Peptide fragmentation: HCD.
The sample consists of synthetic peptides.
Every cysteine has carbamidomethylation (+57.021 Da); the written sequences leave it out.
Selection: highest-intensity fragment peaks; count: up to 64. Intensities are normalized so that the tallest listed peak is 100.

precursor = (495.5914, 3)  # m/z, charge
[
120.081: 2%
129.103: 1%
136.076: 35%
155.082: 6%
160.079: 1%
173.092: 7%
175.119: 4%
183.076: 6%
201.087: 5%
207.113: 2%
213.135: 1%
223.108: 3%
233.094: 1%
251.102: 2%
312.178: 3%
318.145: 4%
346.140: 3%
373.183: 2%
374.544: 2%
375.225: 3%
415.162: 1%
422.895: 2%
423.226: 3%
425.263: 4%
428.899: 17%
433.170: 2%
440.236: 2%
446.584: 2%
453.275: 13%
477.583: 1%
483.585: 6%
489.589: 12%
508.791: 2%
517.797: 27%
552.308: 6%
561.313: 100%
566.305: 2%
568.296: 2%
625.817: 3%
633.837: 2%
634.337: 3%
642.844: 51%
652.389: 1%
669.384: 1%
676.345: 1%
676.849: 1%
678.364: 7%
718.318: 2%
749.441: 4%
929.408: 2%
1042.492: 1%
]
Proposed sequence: EAYSERPGGLLHR [very high, 99%]
Mods: none; Calculated mass: 1483.7532 Da; Precursor mass error: -0.5 ppm; Share of listed intensity explained: 90%; Backbone bonds with an ion: 10 of 12; Observed mass: 1483.752 Da
Assigned peaks: 136.08 is imm. Y, 155.08 is internal PG, 173.09 is a2, 175.12 is y1, 183.08 is b2-H2O, 201.09 is b2, 213.14 is y3++, 223.11 is internal YS-CO, 233.09 is internal YS-H2O, 251.10 is internal YS, 312.18 is y2, 346.14 is b3-H2O, 373.18 is internal SER, 374.54 is y10+++, 375.23 is y7++, 425.26 is y3, 428.90 is y11+++, 433.17 is b4-H2O, 453.28 is y8++, 489.59 is precursor-H2O+++, 508.79 is y9-H2O++, 517.80 is y9++, 552.31 is y10-H2O++, 561.31 is y10++, 633.84 is y11-H2O++, 634.34 is y11-NH3++, 642.84 is y11++, 652.39 is y6, 678.36 is y12++, 718.32 is b6-H2O, 749.44 is y7, 929.41 is b9-H2O, 1042.49 is b10-H2O